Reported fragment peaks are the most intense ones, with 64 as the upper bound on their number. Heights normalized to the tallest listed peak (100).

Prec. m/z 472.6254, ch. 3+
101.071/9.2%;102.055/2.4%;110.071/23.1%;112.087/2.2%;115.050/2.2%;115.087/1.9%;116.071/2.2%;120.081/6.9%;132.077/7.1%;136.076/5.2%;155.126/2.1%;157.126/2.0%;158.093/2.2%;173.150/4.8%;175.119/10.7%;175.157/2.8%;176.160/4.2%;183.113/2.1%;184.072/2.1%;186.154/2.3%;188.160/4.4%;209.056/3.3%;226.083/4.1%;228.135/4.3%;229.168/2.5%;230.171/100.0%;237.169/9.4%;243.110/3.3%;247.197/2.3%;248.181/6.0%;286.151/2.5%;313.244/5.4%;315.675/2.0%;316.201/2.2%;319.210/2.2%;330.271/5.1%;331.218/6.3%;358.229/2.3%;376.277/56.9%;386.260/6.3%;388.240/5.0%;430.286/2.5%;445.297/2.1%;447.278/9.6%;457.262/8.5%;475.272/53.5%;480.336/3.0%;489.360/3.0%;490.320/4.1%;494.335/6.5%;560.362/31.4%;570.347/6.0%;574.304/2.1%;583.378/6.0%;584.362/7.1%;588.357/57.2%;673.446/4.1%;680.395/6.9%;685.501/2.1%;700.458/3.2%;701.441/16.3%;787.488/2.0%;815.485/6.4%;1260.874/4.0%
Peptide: [TMT6plex]-TGSLLNQPK[TMT6plex]
ID confidence: confident, 99%
Mods: a TMT 6/10/11-plex tag on the N-terminus and a TMT 6/10/11-plex tag on K9; Calculated monoisotopic mass: 1414.8550 Da; Explained intensity: 69%; Protein's organism: Homo sapiens; Residues the ladder does not order: none
Fragment matches: 101.07 -> imm(Q); 228.14 -> internal-LN; 230.17 -> whole tag; 237.17 -> y2(2+); 243.11 -> internal-NQ; 331.22 -> b1; 376.28 -> y1; 388.24 -> b2; 447.28 -> a3; 457.26 -> b3-18; 475.27 -> b3; 560.36 -> a4; 570.35 -> b4-18; 583.38 -> y3-18; 584.36 -> y3-17; 588.36 -> b4; 673.45 -> a5; 701.44 -> b5; 787.49 -> a6; 815.49 -> b6

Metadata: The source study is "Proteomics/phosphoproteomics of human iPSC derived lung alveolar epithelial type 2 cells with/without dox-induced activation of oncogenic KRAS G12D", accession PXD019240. In terms of species, the sample is from Homo sapiens. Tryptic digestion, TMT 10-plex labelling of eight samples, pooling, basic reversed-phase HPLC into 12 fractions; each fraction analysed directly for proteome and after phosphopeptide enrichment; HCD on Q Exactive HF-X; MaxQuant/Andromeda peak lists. The protease used was trypsin. The instrument used was Q Exactive HF-X. Where isotope peaks gave a fragment's charge, it was converted to its singly charged m/z.